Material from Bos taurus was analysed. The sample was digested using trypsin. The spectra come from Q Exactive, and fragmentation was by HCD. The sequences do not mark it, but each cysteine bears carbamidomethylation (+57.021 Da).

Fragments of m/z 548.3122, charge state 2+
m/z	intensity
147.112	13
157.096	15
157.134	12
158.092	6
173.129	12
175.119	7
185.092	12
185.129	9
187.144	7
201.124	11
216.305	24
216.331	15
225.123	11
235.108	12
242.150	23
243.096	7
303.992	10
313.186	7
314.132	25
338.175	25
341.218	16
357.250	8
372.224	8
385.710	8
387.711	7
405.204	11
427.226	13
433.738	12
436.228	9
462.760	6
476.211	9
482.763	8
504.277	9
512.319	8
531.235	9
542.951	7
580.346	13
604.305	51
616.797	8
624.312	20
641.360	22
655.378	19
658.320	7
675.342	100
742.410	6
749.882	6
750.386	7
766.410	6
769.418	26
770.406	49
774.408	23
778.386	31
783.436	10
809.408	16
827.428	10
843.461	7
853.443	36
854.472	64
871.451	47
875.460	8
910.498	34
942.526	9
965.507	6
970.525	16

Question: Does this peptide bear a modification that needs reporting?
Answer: No modifications to list.

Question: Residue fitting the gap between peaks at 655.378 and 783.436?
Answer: It works out to 128.058, which fits glutamine (Q) (residue mass 128.059).

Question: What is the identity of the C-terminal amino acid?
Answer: K, lysine.

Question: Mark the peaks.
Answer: 147.112: y1 +K | 357.250: y3 +PL | 655.378: y7 | 783.436: y8 +Q | 854.472: y9 +A | 242.150: b2 +LQ | 313.186: b3 +A | 580.346: y6-H2O | 766.410: y8-NH3 | 965.507: y10-NH3 | 482.763: y10-H2O 2+ | 225.123: b2-NH3

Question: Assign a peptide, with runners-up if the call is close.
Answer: LQAQGGPSPLK, probability 0.99

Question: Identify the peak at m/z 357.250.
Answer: The peak at m/z 357.250 is assigned to y3, which represents the last 3 residues (PLK), charge 1+.

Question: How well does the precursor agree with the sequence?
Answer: m/z (calc) = 548.3115; error = +1.3 ppm.